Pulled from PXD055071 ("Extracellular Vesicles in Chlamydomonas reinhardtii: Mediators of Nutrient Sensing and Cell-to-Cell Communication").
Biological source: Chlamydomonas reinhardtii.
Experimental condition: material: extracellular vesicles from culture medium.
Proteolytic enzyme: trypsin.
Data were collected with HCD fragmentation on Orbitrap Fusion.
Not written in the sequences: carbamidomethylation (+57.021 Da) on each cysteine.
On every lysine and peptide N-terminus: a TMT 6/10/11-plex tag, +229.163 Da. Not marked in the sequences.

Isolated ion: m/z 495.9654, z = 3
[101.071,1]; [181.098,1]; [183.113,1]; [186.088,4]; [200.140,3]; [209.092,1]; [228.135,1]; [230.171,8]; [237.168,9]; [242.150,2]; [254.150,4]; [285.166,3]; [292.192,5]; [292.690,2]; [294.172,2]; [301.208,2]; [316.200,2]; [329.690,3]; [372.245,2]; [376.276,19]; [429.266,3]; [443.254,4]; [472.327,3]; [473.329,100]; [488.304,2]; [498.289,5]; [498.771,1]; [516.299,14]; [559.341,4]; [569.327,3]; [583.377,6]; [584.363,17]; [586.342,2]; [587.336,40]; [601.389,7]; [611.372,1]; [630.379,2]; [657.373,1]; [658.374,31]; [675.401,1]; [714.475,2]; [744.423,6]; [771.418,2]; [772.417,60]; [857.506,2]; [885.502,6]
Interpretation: AAGSAANIQPK
How sure: very strong
Modified residues: only the fixed ones
Elemental formula: C59[13C]8H114N16[15N]2O19
Cleavages seen: 10 of 10
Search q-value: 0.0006
Protein: Flagellar associated protein (CHLRE_02g077800v5, A0A2K3E0C1)
Residues: 749-759
Cleavage: one end was not made by the enzyme
What each peak is:
376.276	y1
473.329	y2
237.168	y2(2+)
601.389	y3
714.475	y4
301.208	b1
372.245	b2
429.266	b3
516.299	b4
587.336	b5
658.374	b6
772.417	b7
885.502	b8
583.377	y3-H2O
584.363	y3-NH3
498.289	b4-H2O
569.327	b5-H2O
488.304	a4
559.341	a5
630.379	a6
744.423	a7
857.506	a8
186.088	int. AN
200.140	int. NI-CO
228.135	int. NI
242.150	int. IQ
101.071	imm(Q)
230.171	cleaved tag